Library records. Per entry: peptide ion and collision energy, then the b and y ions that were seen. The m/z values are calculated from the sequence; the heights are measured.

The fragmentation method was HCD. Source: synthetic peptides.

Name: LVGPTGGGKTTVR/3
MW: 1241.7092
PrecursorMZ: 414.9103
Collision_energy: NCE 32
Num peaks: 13
175.119 318 y1
213.160 122 b2
375.235 24 y3
388.225 139 y8²⁺
438.749 91 y9²⁺
476.283 98 y4
487.275 294 y10²⁺
515.786 999 y11²⁺
565.320 150 y12²⁺
661.399 59 y6
718.421 105 y7
775.442 269 y8
876.490 243 y9

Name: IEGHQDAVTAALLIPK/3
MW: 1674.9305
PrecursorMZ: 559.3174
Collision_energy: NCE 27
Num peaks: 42
147.113 57 y1
243.134 112 b2
244.166 999 y2
283.140 5 b5²⁺
292.213 50 y5²⁺
300.155 4 b3
327.731 28 y6²⁺
340.654 109 b6²⁺
357.250 246 y3
363.250 54 y7²⁺
376.172 313 b7²⁺
413.773 283 y8²⁺
425.706 117 b8²⁺
437.214 34 b4
463.308 14 y9²⁺
470.334 224 y4
476.230 318 b9²⁺
511.749 174 b10²⁺
547.267 290 b11²⁺
565.273 34 b5
583.418 394 y5
603.809 146 b12²⁺
654.455 811 y6
660.351 42 b13²⁺
680.300 75 b6
688.898 12 y13²⁺
716.893 10 b14²⁺
717.409 108 y14²⁺
725.492 577 y7
751.337 801 b7
781.930 105 y15²⁺
826.540 797 y8
850.405 451 b8
925.608 47 y9
951.453 53 b9
996.645 9 y10
1022.490 24 b10
1093.527 73 b11
1111.672 6 y11
1206.611 24 b12
1239.731 6 y12
1319.695 19 b13

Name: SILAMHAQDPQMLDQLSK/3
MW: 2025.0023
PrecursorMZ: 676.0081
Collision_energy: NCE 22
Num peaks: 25
147.113 13 y1
201.123 306 b2
234.145 34 y2
314.207 80 b3
385.245 19 b4
530.279 392 y9²⁺
532.763 23 b10²⁺
587.792 107 y10²⁺
590.314 115 y5
596.793 149 b11²⁺
653.344 47 b6
662.313 122 b12²⁺
703.398 209 y6
718.855 27 b13²⁺
755.870 37 y13²⁺
821.390 129 y14²⁺
834.439 240 y7
852.440 75 b8
856.908 230 y15²⁺
913.450 999 y16²⁺
940.456 88 b17²⁺
962.498 26 y8
967.467 310 b9
1059.550 70 y9
1192.578 36 b11

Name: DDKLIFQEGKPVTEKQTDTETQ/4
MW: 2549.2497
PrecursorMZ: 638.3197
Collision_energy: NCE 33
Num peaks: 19
147.076 999 y1
231.061 22 b2
248.124 318 y2
359.156 130 b3
472.240 312 b4
585.324 227 b5
619.663 22 b16³⁺
636.335 19 b11²⁺
653.346 30 b17³⁺
691.688 41 b18³⁺
725.371 32 b19³⁺
732.393 67 b6
736.393 32 b13²⁺
800.914 25 b14²⁺
860.451 43 b7
864.962 26 b15²⁺
989.494 28 b8
1046.515 18 b9
1174.610 16 b10

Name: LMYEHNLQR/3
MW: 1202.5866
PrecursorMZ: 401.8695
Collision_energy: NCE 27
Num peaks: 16
175.119 166 y1
245.132 70 b2
303.178 118 y2
334.185 990 y5²⁺
394.673 3 b6²⁺
398.707 239 y6²⁺
408.195 3 b3
416.262 157 y3
480.238 999 y7²⁺
530.305 509 y4
537.238 93 b4
545.759 835 y8²⁺
667.363 469 y5
788.340 14 b6
796.406 259 y6
959.469 68 y7

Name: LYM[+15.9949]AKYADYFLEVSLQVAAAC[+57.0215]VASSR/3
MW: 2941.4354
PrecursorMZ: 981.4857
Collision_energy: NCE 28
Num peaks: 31
175.119 117 y1
262.151 77 y2
277.155 61 b2
349.183 215 y3
420.220 145 y4
424.190 39 b3
495.227 32 b4
519.289 101 y5
568.260 65 b9²⁺
623.322 28 b5
641.794 138 b10²⁺
679.319 328 y6
698.336 80 b11²⁺
750.356 465 y7
762.858 259 b12²⁺
786.385 50 b6
812.392 67 b13²⁺
821.393 617 y8
855.908 49 b14²⁺
857.423 90 b7
892.431 999 y9
972.450 90 b8
991.499 427 y10
1026.013 31 b17²⁺
1119.557 448 y11
1135.513 102 b9
1232.642 106 y12
1282.581 154 b10
1319.674 186 y13
1395.665 58 b11
1524.708 49 b12

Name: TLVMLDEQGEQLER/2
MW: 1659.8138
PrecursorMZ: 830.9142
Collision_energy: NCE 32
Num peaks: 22
175.119 138 y1
215.139 999 b2
304.162 93 y2
314.207 680 b3
417.246 128 y3
445.248 122 b4
545.304 154 y4
558.332 32 b5
608.794 27 y10²⁺
673.359 21 b6
674.347 75 y5
723.848 6 y12²⁺
731.368 444 y6
802.401 13 b7
859.427 314 y7
930.460 4 b8
988.469 398 y8
1103.496 880 y9
1116.524 4 b10
1216.580 621 y10
1347.621 548 y11
1446.689 181 y12

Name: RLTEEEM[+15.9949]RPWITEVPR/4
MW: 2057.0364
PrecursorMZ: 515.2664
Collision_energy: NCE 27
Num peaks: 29
136.589 13 y2²⁺
175.119 49 y1
186.124 9 y3²⁺
270.192 23 b2
272.172 216 y2
301.169 172 y5²⁺
315.166 12 b5²⁺
357.711 11 y6²⁺
371.240 328 y3
379.688 11 b6²⁺
385.221 8 y9³⁺
448.884 32 b10³⁺
477.247 56 y11³⁺
500.283 580 y4
520.261 88 y12³⁺
531.256 52 b8²⁺
577.327 28 y9²⁺
579.782 37 b9²⁺
601.330 855 y5
629.325 104 b5
650.845 120 y10²⁺
672.822 999 b10²⁺
714.414 27 y6
715.366 243 y11²⁺
729.364 544 b11²⁺
758.368 66 b6
779.888 68 y12²⁺
844.409 66 y13²⁺
893.943 7 b14²⁺

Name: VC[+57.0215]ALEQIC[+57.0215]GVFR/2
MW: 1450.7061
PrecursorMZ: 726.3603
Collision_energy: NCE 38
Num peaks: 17
175.119 327 y1
260.106 720 b2
322.187 195 y2
331.143 757 b3
421.256 45 y3
444.228 45 b4
478.277 257 y4
573.270 24 b5
638.308 597 y5
701.329 13 b6
751.392 504 y6
879.451 742 y7
974.443 12 b8
1008.493 999 y8
1121.577 556 y9
1192.614 901 y10
1352.645 61 y11

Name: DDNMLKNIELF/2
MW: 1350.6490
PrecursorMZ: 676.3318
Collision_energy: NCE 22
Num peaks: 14
166.086 999 y1
231.061 29 b2
279.170 605 y2
345.104 120 b3
408.213 61 y3
476.145 99 b4
537.250 538 b9²⁺
589.229 143 b5
763.435 104 y6
831.367 52 b7
876.519 159 y7
944.451 258 b8
1073.493 816 b9
1186.577 281 b10

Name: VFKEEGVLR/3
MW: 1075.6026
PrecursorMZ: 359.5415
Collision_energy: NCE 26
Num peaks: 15
175.119 71 y1
194.139 5 y3²⁺
247.144 12 b2
288.203 155 y2
317.166 3 b5²⁺
345.676 6 b6²⁺
387.271 41 y3
415.740 545 y7²⁺
444.293 173 y4
489.274 999 y8²⁺
504.282 7 b4
573.336 241 y5
690.346 29 b6
702.378 905 y6
830.473 42 y7

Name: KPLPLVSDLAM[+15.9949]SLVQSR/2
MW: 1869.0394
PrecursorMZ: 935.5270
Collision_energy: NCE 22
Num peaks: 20
175.119 197 y1
226.155 208 b2
262.151 124 y2
339.239 918 b3
390.210 183 y3
489.278 165 y4
549.376 139 b5
648.444 344 b6
689.394 124 y6
766.411 349 y14²⁺
822.953 579 y15²⁺
850.503 451 b8
871.479 504 y16²⁺
907.467 999 y8
963.587 166 b9
1020.551 543 y9
1222.610 364 y11
1321.678 115 y12
1531.815 534 y14
1644.899 163 y15

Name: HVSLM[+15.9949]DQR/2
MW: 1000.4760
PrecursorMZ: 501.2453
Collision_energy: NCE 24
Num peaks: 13
175.119 28 y1
237.135 744 b2
303.178 678 y2
324.167 44 b3
432.716 33 y7²⁺
437.251 27 b4
565.240 35 y4
584.286 20 b5
678.324 52 y5
699.313 531 b6
765.356 999 y6
827.372 14 b7
864.424 240 y7